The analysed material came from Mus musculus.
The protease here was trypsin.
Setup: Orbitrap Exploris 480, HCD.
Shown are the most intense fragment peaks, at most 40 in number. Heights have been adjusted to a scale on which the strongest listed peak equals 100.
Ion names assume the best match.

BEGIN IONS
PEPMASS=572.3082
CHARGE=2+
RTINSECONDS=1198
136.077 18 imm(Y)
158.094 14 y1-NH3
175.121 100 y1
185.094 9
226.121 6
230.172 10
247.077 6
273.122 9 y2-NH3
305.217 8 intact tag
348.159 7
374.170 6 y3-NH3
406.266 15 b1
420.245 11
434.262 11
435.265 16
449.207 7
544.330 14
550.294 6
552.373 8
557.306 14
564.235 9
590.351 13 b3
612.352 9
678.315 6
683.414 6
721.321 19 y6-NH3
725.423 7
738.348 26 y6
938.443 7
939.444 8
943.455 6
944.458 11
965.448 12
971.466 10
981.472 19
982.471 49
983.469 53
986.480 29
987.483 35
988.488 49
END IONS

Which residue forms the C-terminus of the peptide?
Arginine (R).

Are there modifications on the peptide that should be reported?
Yes, namely a TMTpro tag on the N-terminus.

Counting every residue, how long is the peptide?
7 residues in total.

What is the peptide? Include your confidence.
[TMTpro]-TPSYTDR (fairly confident)

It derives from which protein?
Phosphatidylinositol polyphosphate 5-phosphatase type IV (Inpp5e, Q9JII1), residues 554 to 560.

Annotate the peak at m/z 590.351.
The ion b3 gives the peak at m/z 590.351; it corresponds to the first 3 residues (TPS), charge 1+.

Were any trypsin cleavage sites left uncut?
No missed sites.